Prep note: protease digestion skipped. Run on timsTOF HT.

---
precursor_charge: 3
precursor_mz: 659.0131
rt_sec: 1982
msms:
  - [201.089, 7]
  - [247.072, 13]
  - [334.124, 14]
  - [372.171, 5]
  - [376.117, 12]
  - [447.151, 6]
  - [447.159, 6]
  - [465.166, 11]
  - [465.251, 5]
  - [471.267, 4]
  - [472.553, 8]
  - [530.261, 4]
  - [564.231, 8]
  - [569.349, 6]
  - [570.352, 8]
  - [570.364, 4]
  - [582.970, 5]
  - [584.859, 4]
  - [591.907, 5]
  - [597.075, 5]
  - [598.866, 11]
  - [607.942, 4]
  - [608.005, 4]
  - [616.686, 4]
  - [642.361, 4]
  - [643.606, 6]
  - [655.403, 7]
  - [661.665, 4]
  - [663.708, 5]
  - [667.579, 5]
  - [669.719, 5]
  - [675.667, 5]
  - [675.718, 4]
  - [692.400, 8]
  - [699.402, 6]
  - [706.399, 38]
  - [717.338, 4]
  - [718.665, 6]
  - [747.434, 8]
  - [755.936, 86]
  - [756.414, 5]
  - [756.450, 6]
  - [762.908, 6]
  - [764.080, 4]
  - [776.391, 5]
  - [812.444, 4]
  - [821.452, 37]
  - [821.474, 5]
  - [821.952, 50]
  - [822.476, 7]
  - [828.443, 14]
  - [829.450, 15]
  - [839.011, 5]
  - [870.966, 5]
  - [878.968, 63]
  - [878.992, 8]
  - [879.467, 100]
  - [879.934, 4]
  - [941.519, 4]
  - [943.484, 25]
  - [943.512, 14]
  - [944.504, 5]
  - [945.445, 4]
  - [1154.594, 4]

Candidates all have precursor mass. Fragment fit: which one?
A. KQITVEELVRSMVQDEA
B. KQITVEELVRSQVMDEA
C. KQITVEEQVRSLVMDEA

B fits best. b and y ions matched to peaks: 10 for A, 14 for B and 11 for C.

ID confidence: very high
Annotation: 879.467 = b15^2 isotope; 755.936 = b13^2; 878.968 = b15^2; 821.952 = b14^2 isotope; 706.399 = b12^2; 821.452 = b14^2; 943.484 = b16^2; 334.124 = y3; 828.443 = b7; 376.117 = MDE internal; 465.166 = y4; 564.231 = y5; 201.089 = y2-H2O; 447.151 = y4-H2O; 699.402 = b6; 941.519 = b8; 570.364 = b5; 471.267 = b8^2; 812.444 = b14-H2O^2; 642.361 = b11^2